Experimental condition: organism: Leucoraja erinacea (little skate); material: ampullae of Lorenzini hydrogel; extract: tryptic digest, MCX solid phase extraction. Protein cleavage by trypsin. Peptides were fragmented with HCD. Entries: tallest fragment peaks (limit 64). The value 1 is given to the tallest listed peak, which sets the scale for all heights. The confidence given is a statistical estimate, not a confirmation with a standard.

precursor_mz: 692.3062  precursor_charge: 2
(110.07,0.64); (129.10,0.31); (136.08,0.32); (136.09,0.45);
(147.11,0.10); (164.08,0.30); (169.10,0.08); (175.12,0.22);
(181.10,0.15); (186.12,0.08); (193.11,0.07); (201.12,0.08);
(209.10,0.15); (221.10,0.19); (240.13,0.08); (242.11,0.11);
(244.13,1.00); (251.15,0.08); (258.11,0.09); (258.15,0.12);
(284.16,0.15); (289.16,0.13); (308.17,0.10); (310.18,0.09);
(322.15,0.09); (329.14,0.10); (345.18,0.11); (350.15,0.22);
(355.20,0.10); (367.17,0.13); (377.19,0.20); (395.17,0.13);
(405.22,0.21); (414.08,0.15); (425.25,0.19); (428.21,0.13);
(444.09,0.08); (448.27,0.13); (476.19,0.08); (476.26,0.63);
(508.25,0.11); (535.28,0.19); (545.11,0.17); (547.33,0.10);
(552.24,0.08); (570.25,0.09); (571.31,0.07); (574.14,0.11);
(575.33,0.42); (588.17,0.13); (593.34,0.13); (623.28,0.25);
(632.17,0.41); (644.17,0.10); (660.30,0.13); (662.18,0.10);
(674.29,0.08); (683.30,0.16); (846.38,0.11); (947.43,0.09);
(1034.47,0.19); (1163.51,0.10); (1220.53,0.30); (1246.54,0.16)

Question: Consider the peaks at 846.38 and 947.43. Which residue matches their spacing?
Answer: The two peaks differ by 101.05; this matches threonine (T), residue mass 101.05.

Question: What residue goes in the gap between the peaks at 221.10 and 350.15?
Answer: Here the gap is 129.05, a match for glutamate (E) with its residue mass of 129.04.

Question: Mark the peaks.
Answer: 175.12 y1 +R; 289.16 y2 +N; 660.30 y5 +NQE; 846.38 y6 +W; 947.43 y7 +T; 1034.47 y8 +S; 1163.51 y9 +E; 1220.53 y10 +G; 164.08 b1 +(+26)-H; 221.10 b2 +G; 350.15 b3 +E; 136.09 a1; 193.11 a2; 322.15 a3; 683.30 precursor-H2O 2+; 110.07 immonium H

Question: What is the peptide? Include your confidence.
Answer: (+26)-HGESTWNQENR
How sure: very likely, 85%

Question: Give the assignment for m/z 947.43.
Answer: The signal at m/z 947.43 corresponds to y7, namely the last 7 residues (TWNQENR), charge 1+.

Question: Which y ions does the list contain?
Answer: y1, y2, y5, y6, y7, y8, y9 and y10.

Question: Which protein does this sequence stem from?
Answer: Phosphoglycerate mutase 2 (PGAM2, P15259, Homo sapiens), residues 11 to 21 (shared; other genes: 1).

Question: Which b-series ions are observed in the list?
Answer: b1, b2 and b3.